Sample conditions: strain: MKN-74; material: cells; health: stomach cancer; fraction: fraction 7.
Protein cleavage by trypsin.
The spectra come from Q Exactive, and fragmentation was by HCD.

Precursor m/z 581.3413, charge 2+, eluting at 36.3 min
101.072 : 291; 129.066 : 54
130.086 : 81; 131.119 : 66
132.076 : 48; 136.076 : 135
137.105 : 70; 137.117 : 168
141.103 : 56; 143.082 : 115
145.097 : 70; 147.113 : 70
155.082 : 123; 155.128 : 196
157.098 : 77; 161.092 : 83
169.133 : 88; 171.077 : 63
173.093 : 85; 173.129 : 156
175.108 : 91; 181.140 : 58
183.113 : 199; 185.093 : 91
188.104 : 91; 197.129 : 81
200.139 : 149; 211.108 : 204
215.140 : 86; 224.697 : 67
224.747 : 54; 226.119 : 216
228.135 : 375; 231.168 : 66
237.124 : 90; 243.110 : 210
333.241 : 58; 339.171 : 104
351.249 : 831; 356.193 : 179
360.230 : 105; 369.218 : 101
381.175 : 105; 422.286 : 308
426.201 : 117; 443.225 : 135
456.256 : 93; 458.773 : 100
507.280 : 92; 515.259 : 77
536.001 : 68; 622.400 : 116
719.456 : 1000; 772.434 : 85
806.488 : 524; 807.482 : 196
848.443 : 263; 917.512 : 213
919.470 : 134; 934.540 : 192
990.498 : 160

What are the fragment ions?
immonium Q 101.07 | y1-H2O+ 137.12 | y1+ 155.13 | SP-CO internal 157.10 | PV-CO internal 169.13 | SP internal 185.09 | PV internal 197.13 | a2+ 200.14 | b2-NH3+ 211.11 | b2+ 228.14 | NQ internal 243.11 | y3-H2O+ 333.24 | b3-NH3+ 339.17 | y3+ 351.25 | b3+ 356.19 | y7++ 360.23 | y4+ 422.29 | b4-NH3+ 426.20 | b4+ 443.23 | y9-H2O++ 458.77 | y6+ 622.40 | y7+ 719.46 | y8+ 806.49 | y9+ 934.54

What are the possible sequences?
LNQSPSLAPVK(+8)
Match probability: 99%
Other contenders: none in contention